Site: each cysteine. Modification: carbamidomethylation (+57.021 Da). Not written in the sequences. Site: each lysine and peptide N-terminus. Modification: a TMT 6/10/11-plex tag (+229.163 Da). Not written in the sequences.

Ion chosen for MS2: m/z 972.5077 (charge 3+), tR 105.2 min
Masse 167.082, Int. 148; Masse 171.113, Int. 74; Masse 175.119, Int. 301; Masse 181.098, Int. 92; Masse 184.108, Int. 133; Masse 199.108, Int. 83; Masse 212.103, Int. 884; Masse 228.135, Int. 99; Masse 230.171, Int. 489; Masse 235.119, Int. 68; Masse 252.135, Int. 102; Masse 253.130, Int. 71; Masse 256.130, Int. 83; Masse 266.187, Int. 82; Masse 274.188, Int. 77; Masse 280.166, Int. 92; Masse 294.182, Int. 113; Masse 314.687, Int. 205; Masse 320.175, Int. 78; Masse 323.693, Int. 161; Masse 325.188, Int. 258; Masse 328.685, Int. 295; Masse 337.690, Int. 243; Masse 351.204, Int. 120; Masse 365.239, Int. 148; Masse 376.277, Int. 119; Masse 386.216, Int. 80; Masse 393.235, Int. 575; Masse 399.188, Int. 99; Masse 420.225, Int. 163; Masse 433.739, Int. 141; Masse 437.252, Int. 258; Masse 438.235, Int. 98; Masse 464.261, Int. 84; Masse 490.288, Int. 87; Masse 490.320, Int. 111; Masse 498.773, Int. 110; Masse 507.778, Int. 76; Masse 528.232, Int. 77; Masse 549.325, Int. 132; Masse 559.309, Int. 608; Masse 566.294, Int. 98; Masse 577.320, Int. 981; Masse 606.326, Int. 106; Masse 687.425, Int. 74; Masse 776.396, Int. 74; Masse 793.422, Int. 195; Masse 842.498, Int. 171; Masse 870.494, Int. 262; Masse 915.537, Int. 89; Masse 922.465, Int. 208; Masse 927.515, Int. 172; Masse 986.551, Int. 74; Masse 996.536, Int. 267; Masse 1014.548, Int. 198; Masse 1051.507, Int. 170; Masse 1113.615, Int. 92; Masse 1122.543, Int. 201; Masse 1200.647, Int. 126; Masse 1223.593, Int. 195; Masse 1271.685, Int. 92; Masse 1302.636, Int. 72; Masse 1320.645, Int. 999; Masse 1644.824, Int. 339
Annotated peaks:
175.119,y1
274.188,y2
437.252,y3
566.294,y4
793.422,y6
922.465,y7
1051.507,y8
1122.543,y9
1223.593,y10
1320.645,y11
1644.824,y14
393.235,b1
490.288,b2
577.320,b3
870.494,b6
927.515,b7
1014.548,b8
1113.615,b9
1200.647,b10
1271.685,b11
420.225,y3-NH3
776.396,y6-NH3
1302.636,y11-H2O
559.309,b3-H2O
996.536,b8-H2O
365.239,a1
549.325,a3
842.498,a6
986.551,a8
171.113,internal PT-CO
181.098,internal PT-H2O
184.108,internal PN-CO
199.108,internal PT
212.103,internal PN
228.135,internal NL
256.130,internal SAP
294.182,internal PPV
325.188,internal PNL
351.204,internal PPVG
399.188,internal PTAE
438.235,internal PPVGS
528.232,internal PTAEE
230.171,whole tag
Candidate: YPSPPVGSVSAPNLPTAEENLEYVR
Conf.: near certain
Alternative assignments: none
Theoretical neutral mass: 2914.4915 Da; Intensity explained: 80%; Backbone bonds with an ion: 19 of 24; Species: Mus musculus; Observed mass: 2914.501 Da; Residues whose order the peaks leave open: P4-V6, P12-L14, N20-L21

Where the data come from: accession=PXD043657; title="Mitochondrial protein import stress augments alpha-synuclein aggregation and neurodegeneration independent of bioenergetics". Material from Mus musculus was analysed. Triton X-100 insoluble spinal cord fraction, EasyPep trypsin/Lys-C digestion, TMT labelling, pooled, high-pH reversed-phase fractionation into 8 fractions, 135 min nanoLC gradient, Orbitrap Fusion Lumos, MS2 at 50k resolution. Experimental condition: material: spinal cord, Triton X-100 insoluble fraction; extract: 0.5% Triton X-100 insoluble fraction. The proteins underwent trypsin digestion. Acquisition instrument: Orbitrap Fusion Lumos.